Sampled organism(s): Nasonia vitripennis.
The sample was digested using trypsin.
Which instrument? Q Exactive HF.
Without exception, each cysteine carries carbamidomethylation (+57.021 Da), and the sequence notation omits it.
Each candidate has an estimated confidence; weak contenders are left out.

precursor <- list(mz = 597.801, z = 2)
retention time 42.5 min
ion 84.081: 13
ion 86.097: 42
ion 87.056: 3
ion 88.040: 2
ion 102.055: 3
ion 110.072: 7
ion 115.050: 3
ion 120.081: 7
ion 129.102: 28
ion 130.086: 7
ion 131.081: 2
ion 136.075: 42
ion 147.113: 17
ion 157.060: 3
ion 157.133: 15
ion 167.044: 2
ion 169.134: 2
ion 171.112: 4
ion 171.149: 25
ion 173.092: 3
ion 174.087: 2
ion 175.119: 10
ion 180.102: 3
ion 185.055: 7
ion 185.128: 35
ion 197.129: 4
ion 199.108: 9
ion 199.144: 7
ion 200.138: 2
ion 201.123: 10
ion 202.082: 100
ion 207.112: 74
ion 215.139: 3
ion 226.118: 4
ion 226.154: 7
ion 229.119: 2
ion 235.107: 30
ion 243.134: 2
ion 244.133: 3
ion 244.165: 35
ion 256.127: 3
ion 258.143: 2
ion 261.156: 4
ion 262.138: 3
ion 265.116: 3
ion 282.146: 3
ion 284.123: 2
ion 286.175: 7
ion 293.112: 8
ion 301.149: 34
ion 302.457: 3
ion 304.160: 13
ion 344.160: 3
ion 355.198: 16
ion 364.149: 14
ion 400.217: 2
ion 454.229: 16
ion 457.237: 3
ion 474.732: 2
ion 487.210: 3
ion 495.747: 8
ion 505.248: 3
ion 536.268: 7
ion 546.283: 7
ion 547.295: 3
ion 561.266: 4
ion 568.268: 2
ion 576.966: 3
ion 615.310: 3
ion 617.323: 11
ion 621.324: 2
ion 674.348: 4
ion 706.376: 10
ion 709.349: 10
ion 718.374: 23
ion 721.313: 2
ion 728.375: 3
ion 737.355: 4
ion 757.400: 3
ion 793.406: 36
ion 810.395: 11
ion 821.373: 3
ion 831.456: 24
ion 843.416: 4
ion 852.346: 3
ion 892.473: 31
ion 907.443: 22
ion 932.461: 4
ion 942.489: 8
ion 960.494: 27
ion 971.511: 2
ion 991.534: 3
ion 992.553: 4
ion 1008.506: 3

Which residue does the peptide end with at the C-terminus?
K, that is, lysine.

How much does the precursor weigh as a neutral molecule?
Mass (neutral) 1193.587 Da, computed as (m/z − 1.00728) × 2.

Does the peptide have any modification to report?
No.

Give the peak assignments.
| m/z | ion |
|---|---|
| 147.113 | y1 |
| 262.138 | y2 |
| 617.323 | y5 |
| 718.374 | y6 |
| 831.456 | y7 |
| 960.494 | y8 |
| 235.107 | b2 |
| 364.149 | b3 |
| 129.102 | y1-H2O |
| 130.086 | y1-NH3 |
| 942.489 | y8-H2O |
| 207.112 | a2 |
| 457.237 | int LTNQ |
| 84.081 | imm K-NH3 |
| 86.097 | imm L/I |
| 87.056 | imm N |
| 88.040 | imm D |
| 102.055 | imm E |
| 136.075 | imm Y |

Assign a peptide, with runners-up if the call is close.
AYELTNQLDK, probability 90%
Looks chimeric with: LATPTYGDLNK/2 at m/z 596.81, with b2 185.128, y2 261.156, b3 286.175, y5 546.283, y6 709.349, y7 810.395, y8 907.443